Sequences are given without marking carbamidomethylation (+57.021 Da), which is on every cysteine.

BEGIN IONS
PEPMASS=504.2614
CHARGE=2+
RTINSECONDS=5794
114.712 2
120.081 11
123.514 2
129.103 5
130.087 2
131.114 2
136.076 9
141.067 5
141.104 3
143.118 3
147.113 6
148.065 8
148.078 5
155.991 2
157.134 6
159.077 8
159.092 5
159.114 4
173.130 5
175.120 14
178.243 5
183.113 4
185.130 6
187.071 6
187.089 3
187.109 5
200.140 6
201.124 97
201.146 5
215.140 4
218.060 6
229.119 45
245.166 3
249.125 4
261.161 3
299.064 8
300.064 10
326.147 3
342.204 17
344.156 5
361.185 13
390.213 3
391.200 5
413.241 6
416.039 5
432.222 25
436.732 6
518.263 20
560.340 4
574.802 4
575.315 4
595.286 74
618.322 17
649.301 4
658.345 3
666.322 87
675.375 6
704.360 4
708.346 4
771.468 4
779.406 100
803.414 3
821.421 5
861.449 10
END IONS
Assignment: DILAYAGER
Assignment confidence: secure, 99%
Competing matches: n/a
Mods: none
Mass error: -0.1 ppm
Cleavages seen: 7 of 8
From protein: Twitchin (unc-22, Q23551)
Position in protein: 5143-5151
Organism: Caenorhabditis elegans
Measured neutral mass: 1006.508 Da
Order taken from the database: D1-I2
Fragment assignments: 136.076 is immonium Y | 157.134 is int. LA-CO | 159.077 is int. GE-CO | 175.120 is y1+ | 185.130 is int. LA | 187.071 is int. GE | 201.124 is a2+ | 229.119 is b2+ | 342.204 is b3+ | 344.156 is y3-NH3+ | 361.185 is y3+ | 413.241 is b4+ | 432.222 is y4+ | 595.286 is y5+ | 649.301 is y6-NH3+ | 666.322 is y6+ | 704.360 is b7+ | 779.406 is y7+

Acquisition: The sample analysed here came from Caenorhabditis elegans. About 1,500 worms per replicate were lysed with SDS/guanidinium buffer, sonicated with glass beads, reduced, alkylated and digested by SP3. Label-free DDA HCD nanoLC-MS/MS used a 2 h gradient on a 50 cm C18 column with an Orbitrap Fusion Lumos. Sample details: material: whole body; genotype: wild type; treatment: Pseudomonas lurida MYb11; time: 12 h post L4 (young adult); medium: peptone-free medium plates. Proteolysis: trypsin. The measurements used Orbitrap Fusion Lumos as the mass spectrometer and HCD for fragmentation.